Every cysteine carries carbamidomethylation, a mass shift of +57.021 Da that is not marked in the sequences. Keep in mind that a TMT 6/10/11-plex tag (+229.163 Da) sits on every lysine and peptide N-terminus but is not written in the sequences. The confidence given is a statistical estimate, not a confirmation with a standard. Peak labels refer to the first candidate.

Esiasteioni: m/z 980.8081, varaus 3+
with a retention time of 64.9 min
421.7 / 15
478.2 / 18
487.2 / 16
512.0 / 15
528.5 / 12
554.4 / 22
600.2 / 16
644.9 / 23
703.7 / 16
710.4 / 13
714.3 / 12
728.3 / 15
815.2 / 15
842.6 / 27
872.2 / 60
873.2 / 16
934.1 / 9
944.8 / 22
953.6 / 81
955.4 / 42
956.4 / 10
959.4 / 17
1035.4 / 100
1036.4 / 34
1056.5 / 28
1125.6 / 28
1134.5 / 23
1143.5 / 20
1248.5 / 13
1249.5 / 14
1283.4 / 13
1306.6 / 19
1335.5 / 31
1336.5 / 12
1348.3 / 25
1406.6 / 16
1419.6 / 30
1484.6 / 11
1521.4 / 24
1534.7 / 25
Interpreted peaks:
  512.0 y4
  728.3 y6
  815.2 y7
  872.2 y8
  1035.4 y9
  1134.5 y10
  1248.5 y11
  1335.5 y12
  1406.6 y13
  703.7 y13(2+)
  487.2 b2
  600.2 b3
  714.3 b4
  421.7 b5(2+)
  955.4 b6
  478.2 b6(2+)
  1056.5 b7
  1143.5 b8
  1306.6 b9
  1419.6 b10
  1534.7 b11
  953.6 b15(2+)
  1283.4 b21(2+)
  1348.3 b22(2+)
  934.1 y17-H2O(2+)
  1125.6 b8-H2O
  873.2 y8+i
  956.4 b6+i
  1036.4 y9+i
  1336.5 y12+i
Peptide call: EQINQLTSYIDASNVYGSSEHEAR
Certainty: 99%
Close rivals: none
Formula: C122[13C]4H195N34[15N]O46; Theoretical neutral mass: 2939.4100 Da; Share of listed intensity explained: 81%; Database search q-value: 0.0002; Observed mass: 2939.402 Da

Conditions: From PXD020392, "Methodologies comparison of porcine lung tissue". In terms of species, the sample is from Sus scrofa domesticus. Sample details: material: lung tissue; tmt mix: control and hydrogen sulfide inhalation lung samples; fraction: fraction 4. Proteins were subjected to digestion with trypsin. The spectra come from Orbitrap Fusion Lumos, and fragmentation was by CID. MS2 resolution: low (0.5 m/z tolerance).